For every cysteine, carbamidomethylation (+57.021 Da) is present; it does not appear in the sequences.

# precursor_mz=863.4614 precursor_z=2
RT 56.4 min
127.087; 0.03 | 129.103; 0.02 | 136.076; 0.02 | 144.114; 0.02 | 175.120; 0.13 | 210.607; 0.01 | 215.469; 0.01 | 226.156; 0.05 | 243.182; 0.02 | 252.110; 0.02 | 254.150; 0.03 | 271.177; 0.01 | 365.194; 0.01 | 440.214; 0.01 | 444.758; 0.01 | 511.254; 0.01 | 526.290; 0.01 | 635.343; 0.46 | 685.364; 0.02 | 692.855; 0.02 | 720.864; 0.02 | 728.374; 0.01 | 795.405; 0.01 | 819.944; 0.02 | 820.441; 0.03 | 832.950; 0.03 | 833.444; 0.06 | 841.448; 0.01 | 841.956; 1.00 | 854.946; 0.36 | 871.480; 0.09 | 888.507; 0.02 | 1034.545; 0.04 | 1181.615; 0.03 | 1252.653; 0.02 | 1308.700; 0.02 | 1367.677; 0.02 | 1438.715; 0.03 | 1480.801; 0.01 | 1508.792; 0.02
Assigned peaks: precursor-NH3++ 854.946, y1+ 175.120, y7-NH3+ 871.480, y8-NH3+ 1034.545, y12-NH3+ 1438.715, y9-NH3+ 1181.615, b2-NH3+ 254.150, a2+ 243.182, y10-NH3+ 1252.653, y11-NH3+ 1367.677, Imm-Y 136.076, y11++ 692.855, a1+ 144.114, y7+ 888.507, y12++ 728.374, y7++ 444.758, y8++ 526.290, b2+ 271.177, b5-NH3+ 511.254, b4-NH3+ 440.214
Possible identities: {"K(carb)VADAFYPRPVTYR": "unlikely", "(carb)-KVADAFYPRPVTYR": "unlikely"}
Observed mass: 1724.908 Da

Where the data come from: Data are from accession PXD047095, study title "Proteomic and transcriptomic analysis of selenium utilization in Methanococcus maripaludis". The sample was sourced from Methanococcus maripaludis. The sample: strain: JJ (DSM 2067); genome: CP026606; material: cells; medium: McSe medium. For digestion, trypsin was used. Instrument: Q Exactive, HCD.